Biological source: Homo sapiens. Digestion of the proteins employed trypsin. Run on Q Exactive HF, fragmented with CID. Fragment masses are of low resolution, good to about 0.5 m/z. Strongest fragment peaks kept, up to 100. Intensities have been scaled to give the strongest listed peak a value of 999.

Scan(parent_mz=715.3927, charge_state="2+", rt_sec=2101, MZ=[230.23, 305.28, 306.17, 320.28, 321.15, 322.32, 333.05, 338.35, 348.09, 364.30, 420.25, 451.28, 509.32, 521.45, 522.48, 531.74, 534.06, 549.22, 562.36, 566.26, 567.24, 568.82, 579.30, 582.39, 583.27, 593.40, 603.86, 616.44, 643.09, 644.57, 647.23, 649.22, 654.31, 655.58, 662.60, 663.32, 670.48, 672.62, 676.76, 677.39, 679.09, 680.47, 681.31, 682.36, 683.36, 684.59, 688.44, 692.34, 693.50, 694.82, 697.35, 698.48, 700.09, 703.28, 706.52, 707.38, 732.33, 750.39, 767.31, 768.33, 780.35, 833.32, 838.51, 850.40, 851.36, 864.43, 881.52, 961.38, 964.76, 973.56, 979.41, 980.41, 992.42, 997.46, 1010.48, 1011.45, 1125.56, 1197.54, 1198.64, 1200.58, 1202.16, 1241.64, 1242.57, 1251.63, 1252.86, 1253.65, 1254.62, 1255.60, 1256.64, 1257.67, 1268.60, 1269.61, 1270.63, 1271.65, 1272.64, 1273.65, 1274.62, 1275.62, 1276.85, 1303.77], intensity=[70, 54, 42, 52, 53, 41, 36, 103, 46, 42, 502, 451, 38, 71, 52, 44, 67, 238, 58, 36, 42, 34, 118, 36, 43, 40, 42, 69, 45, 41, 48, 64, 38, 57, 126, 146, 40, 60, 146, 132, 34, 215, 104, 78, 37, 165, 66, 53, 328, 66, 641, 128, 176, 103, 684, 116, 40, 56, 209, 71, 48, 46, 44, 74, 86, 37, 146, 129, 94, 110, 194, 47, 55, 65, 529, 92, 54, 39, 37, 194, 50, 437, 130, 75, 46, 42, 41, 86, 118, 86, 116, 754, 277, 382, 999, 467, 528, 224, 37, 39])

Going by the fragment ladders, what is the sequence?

The 2+ precursor at m/z 715.3927 corresponds to a neutral mass of 1428.771 Da.

y series | from C-terminus | start H2O + H+ (19.018):
y1 451.28: +432.26 = K(+304.21)
y2 579.30: +128.02 = Q
y3 680.47: +101.17 = T
y4 767.31: +86.84 = S
y5 881.52: +114.21 = N
y6 1010.48: +128.96 = E
Taking the last y ion from MH+ leaves 419.30 = D with the terminal +304.21

b ions, from the N-terminus, starting at a proton (1.007):
b1 420.25: +419.24 = D with the terminal +304.21
b2 549.22: +128.97 = E
b3 663.32: +114.10 = N
b5 851.36: +188.04 = a gap that may be G + M, or S + T (this step gives no order)
b6 979.41: +128.05 = Q
Final b -> MH+ less water: 432.36 = K(+304.21)

The peptide matched here is (tmtpro)-DENSTQK(tmtpro); its mass is calculated as 1428.771 Da.

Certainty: 99%
What each peak is: 420.25 [b1] | 451.28 [y1] | 549.22 [b2] | 562.36 [y2-NH3] | 579.30 [y2] | 663.32 [b3] | 680.47 [y3] | 681.31 [y3 iso1] | 706.52 [precursor-H2O++] | 732.33 [b4-H2O] | 767.31 [y4] | 768.33 [y4 iso1] | 833.32 [b5-H2O] | 851.36 [b5] | 864.43 [y5-NH3] | 881.52 [y5] | 961.38 [b6-H2O] | 979.41 [b6] | 980.41 [b6 iso1] | 992.42 [y6-H2O] | 1010.48 [y6] | 1011.45 [y6 iso1]